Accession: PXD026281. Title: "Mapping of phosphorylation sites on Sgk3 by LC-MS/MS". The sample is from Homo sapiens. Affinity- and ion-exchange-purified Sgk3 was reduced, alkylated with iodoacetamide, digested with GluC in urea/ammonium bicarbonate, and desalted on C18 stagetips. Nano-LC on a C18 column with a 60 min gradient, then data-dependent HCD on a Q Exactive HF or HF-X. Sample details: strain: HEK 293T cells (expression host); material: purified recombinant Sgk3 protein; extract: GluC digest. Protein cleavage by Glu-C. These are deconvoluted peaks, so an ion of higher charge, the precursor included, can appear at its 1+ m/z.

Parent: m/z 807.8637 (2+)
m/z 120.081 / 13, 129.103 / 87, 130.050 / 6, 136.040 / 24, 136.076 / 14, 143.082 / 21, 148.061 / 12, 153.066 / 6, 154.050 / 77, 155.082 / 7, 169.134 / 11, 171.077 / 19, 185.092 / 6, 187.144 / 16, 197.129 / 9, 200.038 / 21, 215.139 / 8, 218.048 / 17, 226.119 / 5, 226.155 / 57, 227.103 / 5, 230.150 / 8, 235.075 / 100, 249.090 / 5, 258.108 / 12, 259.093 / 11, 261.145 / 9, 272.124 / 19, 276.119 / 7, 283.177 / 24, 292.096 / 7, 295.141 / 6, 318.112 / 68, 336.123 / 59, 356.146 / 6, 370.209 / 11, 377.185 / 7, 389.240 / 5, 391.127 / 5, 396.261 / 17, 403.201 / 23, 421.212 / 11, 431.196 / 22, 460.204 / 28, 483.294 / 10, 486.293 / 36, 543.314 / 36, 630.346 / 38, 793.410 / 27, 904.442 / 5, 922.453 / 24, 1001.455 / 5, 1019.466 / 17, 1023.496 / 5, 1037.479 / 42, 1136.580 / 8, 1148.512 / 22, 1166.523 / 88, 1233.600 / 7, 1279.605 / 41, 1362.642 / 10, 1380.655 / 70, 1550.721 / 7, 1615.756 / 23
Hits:
  SM(+15.99)TIEDEYSGPKLE (confident)
Mods: oxidation on M2; Formula: C68H107N15O28S; Theoretical neutral mass: 1613.7131 Da; Precursor mass error: -0.1 ppm; Matched intensity: 66%; Cleavages seen: 12 of 13; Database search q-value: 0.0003; Source protein: Serine/threonine-protein phosphatase 5 (PPP5C, P53041); Residues: 169-182; Measured neutral mass: 1613.713 Da; Order taken from the database: S1-M2
Ion assignments: y1-H2O (130.050); Imm-Y (136.076); y1 (148.061); internal-GP (155.082); b2-CH4SO (171.077); internal-TI-CO (187.144); internal-TI-H2O (197.129); internal-TI (215.139); internal-PK (226.155); b2 (235.075); internal-M(+15.99)T (249.090); y2 (261.145); b3-CH4SO (272.124); internal-GPK (283.177); b3-H2O (318.112); b3 (336.123); internal-SGPK (370.209); y3 (389.240); internal-GPKL (396.261); b4-H2O (431.196); y4 (486.293); y5 (543.314); y6 (630.346); y7 (793.410); y8-H2O (904.442); y8 (922.453); y9-H2O (1019.466); y9 (1037.479); y10-H2O (1148.512); y10 (1166.523); y11 (1279.605); y12-H2O (1362.642); y12 (1380.655)